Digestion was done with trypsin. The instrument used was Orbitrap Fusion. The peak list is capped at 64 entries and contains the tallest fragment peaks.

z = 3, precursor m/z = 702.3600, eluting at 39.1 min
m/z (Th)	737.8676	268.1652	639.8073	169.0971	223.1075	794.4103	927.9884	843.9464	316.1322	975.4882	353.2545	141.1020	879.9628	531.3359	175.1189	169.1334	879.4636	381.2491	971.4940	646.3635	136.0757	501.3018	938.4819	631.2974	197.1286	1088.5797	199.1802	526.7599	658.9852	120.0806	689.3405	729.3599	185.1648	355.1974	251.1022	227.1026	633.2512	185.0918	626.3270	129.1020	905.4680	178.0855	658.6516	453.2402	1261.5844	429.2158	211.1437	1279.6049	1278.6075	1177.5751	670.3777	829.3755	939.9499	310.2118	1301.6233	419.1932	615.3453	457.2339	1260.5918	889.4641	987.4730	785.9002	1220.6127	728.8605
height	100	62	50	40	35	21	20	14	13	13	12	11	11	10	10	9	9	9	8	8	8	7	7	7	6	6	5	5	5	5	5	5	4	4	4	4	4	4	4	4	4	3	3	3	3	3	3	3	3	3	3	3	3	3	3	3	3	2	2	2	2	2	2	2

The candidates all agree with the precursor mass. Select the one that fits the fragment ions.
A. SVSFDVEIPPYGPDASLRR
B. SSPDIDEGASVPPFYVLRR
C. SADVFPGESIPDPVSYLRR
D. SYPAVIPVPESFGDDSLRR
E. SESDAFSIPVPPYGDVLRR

D = SYPAVIPVPESFGDDSLRR. b and y ions matched in the spectrum: 2 for A, 1 for B, 1 for C, 14 for D and 1 for E.

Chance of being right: 99%
Fragment ions: F immonium at 120.0806; Y immonium at 136.0757; internal-PA-CO at 141.1020; internal-PA at 169.0971; internal-PV-CO at 169.1334; y1 at 175.1189; internal-PV at 197.1286; internal-IP at 211.1437; a2 at 223.1075; internal-PE at 227.1026; b2 at 251.1022; internal-PAV at 268.1652; internal-VIP at 310.2118; internal-PAVI at 381.2491; b4 at 419.1932; y9(2+) at 526.7599; y4 at 531.3359; y11-NH3(2+) at 631.2974; internal-PESFGD at 633.2512; y11(2+) at 639.8073; y5 at 646.3635; y12(2+) at 689.3405; y13-H2O(2+) at 728.8605; y13-NH3(2+) at 729.3599; y13(2+) at 737.8676; y14-NH3(2+) at 785.9002; y14(2+) at 794.4103; y15(2+) at 843.9464; y16(2+) at 879.4636; y16(2+)+i at 879.9628; y17(2+) at 927.9884; y11-H2O at 1260.5918; y11-NH3 at 1261.5844; y11 at 1278.6075; y11+i at 1279.6049